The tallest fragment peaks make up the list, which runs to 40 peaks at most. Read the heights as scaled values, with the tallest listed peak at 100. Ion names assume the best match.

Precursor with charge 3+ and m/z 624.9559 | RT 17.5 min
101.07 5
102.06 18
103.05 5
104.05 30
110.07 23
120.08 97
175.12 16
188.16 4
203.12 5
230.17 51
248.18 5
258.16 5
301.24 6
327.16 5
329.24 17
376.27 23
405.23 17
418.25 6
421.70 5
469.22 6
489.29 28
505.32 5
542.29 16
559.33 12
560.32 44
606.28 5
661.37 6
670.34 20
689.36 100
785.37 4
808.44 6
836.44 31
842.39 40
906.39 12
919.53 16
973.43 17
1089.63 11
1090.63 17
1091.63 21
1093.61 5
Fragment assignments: 689.36 = b5, 120.08 = Imm-F, 230.17 = whole tag, 560.32 = b4, 842.39 = y7-CH4SO, 836.44 = b6, 104.05 = Imm-M, 489.29 = b3, 110.07 = Imm-H, 670.34 = y5-CH4SO, 102.06 = Imm-E, 973.43 = y8-CH4SO, 405.23 = y3-CH4SO, 542.29 = y4-CH4SO, 175.12 = y1, 906.39 = y7, 469.22 = y3, 808.44 = a6, 661.37 = a5, 418.25 = b2, 258.16 = y2-CH4SO, 606.28 = y4, 101.07 = Imm-Q, 785.37 = y6-CH4SO
Peptide call: (+229.16)-STAAEFMGDQHFM(+15.99)R (0.99)
Mods: a TMT 6/10/11-plex tag on the N-terminus and oxidation on M13 | Formula: C77[13C]4H122N21[15N]O25S2 | Explained intensity: 79% | Bond coverage: 9 of 13

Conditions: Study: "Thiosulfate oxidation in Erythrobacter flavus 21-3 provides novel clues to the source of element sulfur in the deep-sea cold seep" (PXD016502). The material is from Qipengyuania flava. Proteins were cut into peptides with trypsin. The mass spectrometer used was Q Exactive Plus, with HCD as the fragmentation method.